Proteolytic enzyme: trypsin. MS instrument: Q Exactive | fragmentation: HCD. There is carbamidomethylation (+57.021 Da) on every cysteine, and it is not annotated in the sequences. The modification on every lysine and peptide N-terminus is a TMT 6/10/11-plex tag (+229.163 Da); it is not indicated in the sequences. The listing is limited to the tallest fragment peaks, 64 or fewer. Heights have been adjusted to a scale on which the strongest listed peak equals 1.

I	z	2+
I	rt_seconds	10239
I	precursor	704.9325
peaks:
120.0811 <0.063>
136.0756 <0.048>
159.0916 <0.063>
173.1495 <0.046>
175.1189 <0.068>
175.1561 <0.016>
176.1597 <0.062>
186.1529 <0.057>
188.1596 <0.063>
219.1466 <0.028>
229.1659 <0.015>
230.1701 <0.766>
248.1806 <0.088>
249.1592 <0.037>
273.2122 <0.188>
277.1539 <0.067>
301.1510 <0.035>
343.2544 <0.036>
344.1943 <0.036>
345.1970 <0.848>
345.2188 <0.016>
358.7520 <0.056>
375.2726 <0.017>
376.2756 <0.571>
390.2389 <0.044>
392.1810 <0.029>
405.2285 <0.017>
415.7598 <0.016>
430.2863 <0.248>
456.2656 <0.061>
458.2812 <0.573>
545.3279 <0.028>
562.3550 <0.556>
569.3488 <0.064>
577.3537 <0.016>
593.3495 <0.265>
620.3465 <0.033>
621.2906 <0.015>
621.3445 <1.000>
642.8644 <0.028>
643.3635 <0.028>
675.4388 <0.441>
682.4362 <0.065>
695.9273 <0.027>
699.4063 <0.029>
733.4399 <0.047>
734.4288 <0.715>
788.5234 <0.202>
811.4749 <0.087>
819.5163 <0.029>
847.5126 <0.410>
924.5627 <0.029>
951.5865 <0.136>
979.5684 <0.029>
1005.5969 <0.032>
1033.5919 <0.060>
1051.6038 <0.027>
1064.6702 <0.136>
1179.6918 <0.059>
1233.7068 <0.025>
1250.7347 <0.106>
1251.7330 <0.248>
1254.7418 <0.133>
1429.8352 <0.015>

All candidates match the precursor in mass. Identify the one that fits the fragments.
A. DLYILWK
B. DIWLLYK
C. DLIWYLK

Best fit: A

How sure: 0.99
Ions assigned: [(621.3445, "b3"), (345.1970, "b1"), (230.1701, "intact tag"), (734.4288, "b4"), (458.2812, "b2"), (376.2756, "y1"), (562.3550, "y2"), (675.4388, "y3"), (847.5126, "b5"), (593.3495, "a3"), (430.2863, "a2"), (788.5234, "y4"), (951.5865, "y5"), (1064.6702, "y6"), (277.1539, "internal LY"), (159.0916, "imm. W"), (1033.5919, "b6"), (136.0756, "imm. Y"), (390.2389, "internal LYI"), (249.1592, "internal LY-CO"), (1005.5969, "a6"), (819.5163, "a5"), (545.3279, "y2-NH3"), (695.9273, "parent-H2O++")]